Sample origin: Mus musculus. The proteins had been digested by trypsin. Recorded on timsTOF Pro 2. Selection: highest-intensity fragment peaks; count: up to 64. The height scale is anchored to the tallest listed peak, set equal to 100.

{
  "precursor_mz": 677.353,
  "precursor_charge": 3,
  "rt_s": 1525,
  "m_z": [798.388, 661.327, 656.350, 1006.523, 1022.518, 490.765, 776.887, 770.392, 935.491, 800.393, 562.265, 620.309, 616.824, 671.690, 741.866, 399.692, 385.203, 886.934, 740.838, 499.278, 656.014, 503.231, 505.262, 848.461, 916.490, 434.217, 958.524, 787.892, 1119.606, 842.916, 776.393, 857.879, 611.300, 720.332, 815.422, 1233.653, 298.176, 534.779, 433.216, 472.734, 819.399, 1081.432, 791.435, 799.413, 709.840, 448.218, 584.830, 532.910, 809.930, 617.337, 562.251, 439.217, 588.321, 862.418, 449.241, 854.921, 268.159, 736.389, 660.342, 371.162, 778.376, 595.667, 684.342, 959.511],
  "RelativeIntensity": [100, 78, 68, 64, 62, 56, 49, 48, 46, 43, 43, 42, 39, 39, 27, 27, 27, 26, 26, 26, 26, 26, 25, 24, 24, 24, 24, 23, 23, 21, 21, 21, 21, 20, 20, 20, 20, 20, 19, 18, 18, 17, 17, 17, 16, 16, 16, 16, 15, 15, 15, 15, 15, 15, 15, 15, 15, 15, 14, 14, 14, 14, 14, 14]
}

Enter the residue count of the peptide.
Its length is 19 residues.

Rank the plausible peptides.
1. [Gln->pyro-Glu]-QALHEVHPISSGLEAM[Oxidation]ALK (very high, 99%)

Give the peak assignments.
791.435 (y7), 848.461 (y8), 935.491 (y9), 1022.518 (y10), 616.824 (y12²⁺), 799.413 (y15²⁺), 433.216 (b4), 562.265 (b5), 661.327 (b6), 798.388 (b7), 399.692 (b7²⁺), 448.218 (b8²⁺), 620.309 (b12²⁺), 776.887 (b15²⁺), 660.342 (y6-H2O), 958.524 (y10-CH4SO), 584.830 (y12-CH4SO²⁺), 439.217 (b8-H2O²⁺), 611.300 (b12-H2O²⁺), 770.392 (a7), 656.014 (precursor-CH4SO³⁺), 298.176 (int(PIS)), 503.231 (int(HEVH))